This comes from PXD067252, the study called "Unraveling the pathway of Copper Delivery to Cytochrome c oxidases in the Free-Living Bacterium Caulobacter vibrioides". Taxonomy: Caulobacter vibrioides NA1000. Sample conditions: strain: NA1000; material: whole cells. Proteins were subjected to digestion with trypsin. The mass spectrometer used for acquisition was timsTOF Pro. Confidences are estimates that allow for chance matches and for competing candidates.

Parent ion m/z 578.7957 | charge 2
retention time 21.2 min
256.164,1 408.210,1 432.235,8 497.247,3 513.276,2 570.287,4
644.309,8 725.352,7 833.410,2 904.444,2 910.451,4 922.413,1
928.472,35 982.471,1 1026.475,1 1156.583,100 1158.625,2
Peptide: LDQRPDWAR
Certainty: 99%
Close rivals: none found
Modified residues: none
Error: -1.4 ppm
Bonds covered: 4 of 8
Species: Caulobacter vibrioides
Observed mass: 1155.577 Da
Matched peaks:
* 432.235 = y3 +WAR
* 644.309 = y5 +PD
* 928.472 = y7 +QR
* 513.276 = b4
* 725.352 = b6 +PD
* 982.471 = b8 +WA
* 1026.475 = y8-NH3
* 570.287 = precursor-NH3++
* 1156.583 = precursor
* 497.247 = int. DQRP